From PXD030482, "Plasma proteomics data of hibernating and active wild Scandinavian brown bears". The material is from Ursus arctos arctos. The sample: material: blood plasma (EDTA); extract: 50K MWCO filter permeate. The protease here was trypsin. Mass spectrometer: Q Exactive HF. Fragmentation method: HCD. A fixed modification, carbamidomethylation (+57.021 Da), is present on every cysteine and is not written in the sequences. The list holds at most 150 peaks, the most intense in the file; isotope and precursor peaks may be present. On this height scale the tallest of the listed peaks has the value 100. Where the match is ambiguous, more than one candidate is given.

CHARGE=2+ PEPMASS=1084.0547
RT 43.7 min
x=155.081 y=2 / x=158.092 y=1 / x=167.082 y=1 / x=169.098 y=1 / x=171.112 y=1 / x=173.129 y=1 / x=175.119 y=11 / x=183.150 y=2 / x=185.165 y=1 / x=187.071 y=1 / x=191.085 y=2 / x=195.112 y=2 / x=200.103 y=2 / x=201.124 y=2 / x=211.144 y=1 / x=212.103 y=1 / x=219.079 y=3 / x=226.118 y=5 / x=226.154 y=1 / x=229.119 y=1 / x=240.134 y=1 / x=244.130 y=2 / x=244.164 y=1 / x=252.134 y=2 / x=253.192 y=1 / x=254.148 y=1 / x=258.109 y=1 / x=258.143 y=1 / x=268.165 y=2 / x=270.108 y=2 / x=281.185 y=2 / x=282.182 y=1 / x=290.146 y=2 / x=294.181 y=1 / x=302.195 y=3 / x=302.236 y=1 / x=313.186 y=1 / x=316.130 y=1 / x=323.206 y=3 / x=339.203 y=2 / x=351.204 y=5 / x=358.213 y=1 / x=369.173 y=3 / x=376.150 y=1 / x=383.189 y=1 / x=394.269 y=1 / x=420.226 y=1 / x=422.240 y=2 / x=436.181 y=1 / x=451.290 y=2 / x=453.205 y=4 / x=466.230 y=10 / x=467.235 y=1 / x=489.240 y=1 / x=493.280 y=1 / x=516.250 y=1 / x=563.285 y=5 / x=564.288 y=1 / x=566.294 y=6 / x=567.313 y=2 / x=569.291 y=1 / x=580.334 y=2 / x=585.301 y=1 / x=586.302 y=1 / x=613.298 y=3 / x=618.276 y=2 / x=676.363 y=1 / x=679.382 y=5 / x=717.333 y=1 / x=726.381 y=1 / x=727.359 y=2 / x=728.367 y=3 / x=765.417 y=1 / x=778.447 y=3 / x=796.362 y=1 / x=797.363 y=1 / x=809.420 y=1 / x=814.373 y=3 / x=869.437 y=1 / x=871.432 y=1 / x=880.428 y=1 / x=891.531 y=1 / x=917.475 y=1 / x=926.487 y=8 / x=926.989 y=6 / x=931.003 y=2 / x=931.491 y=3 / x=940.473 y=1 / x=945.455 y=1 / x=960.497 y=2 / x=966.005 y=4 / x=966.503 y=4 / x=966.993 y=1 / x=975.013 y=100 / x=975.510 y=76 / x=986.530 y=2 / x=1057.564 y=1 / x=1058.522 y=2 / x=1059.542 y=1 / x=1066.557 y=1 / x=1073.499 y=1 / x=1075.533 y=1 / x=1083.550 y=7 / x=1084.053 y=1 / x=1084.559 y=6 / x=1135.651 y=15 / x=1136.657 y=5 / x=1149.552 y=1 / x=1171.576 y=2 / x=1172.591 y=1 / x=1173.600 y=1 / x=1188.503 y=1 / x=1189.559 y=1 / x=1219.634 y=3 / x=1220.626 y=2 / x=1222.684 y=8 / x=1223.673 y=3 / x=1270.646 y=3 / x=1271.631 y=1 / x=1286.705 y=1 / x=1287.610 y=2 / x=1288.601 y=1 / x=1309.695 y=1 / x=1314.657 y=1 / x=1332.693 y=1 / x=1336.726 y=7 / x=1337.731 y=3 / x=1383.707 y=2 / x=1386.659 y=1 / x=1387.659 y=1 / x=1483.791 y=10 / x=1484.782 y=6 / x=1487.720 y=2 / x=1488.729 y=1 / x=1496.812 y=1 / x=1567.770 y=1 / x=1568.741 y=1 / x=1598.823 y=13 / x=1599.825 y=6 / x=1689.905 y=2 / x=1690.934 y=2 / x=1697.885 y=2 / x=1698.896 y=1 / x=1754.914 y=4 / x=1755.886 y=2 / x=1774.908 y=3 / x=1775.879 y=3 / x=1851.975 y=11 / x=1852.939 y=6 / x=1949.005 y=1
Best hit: SMPPGVDFNSPFLVIIYDR
Confidence: strong
Calculated mass: 2166.0820 Da | Matched intensity: 66% | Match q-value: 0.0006 | Measured neutral mass: 2166.095 Da
Peak annotations:
175.119: y1
290.146: y2
453.205: y3
566.294: y4
679.382: y5
778.447: y6
891.531: y7
1135.651: y9
1222.684: y10
1336.726: y11
1483.791: y12
1598.823: y13
1697.885: y14
1754.914: y15
1851.975: y16
926.487: y16 2+
1949.005: y17
975.013: y17 2+
219.079: b2
316.130: b3
158.092: y1-NH3
436.181: y3-NH3
917.475: y16-H2O 2+
966.005: y17-H2O 2+
191.085: a2
1075.533: parent-NH3 2+
1084.053: parent 2+
155.081: internal PG
195.112: internal PP
252.134: internal PPG
254.148: internal PGV
351.204: internal PPGV
358.213: internal PFL
466.230: internal PPGVD
516.250: internal PGVDF
613.298: internal PPGVDF
467.235: internal PPGVD 13C
926.989: y16 2+ 13C
966.503: y17-H2O 2+ 13C
975.510: y17 2+ 13C
1136.657: y9 13C
1337.731: y11 13C
1484.782: y12 13C
1599.825: y13 13C
1698.896: y14 13C